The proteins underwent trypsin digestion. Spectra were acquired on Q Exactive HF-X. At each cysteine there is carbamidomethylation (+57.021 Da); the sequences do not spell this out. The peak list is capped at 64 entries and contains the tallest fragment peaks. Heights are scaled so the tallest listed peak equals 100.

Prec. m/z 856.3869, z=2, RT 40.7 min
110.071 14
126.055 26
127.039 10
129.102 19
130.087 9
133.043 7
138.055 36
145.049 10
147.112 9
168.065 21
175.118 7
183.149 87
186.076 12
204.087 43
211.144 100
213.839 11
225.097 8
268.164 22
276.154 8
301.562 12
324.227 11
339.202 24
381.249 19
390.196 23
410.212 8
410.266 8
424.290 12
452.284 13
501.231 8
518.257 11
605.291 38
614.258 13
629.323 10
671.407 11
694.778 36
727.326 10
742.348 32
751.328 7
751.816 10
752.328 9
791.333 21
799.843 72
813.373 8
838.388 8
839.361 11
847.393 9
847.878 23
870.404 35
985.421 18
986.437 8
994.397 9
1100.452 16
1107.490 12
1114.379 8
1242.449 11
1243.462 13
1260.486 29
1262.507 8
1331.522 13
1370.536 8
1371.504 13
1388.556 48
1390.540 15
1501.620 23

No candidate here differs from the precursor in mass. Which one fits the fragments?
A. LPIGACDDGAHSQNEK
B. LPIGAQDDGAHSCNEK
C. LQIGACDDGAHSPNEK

LPIGACDDGAHSQNEK, labeled A. b and y ion matches: 22 for A, 14 for B and 4 for C.

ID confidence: 99%
Peaks accounted for:
ion	m/z
y1	147.11
y2	276.15
y3	390.20
y4	518.26
y5	605.29
y6	742.35
y7	813.37
y8	870.40
y9	985.42
y10	1100.45
y11	1260.49
y12	1331.52
y13	1388.56
y13++	694.78
y14	1501.62
y14++	751.33
y15++	799.84
b2	211.14
b3	324.23
b4	381.25
b5	452.28
b11	1107.49
y1-H2O	129.10
y1-NH3	130.09
y4-NH3	501.23
y11-NH3	1243.46
y13-H2O	1370.54
y13-NH3	1371.50
y15-NH3++	791.33
a2	183.15
a5	424.29
p-H2O++	847.39
p-NH3++	847.88
int HS	225.10
int PIG	268.16
int PIGA	339.20
int PIGACD	614.26
imm H	110.07
imm C(cam)	133.04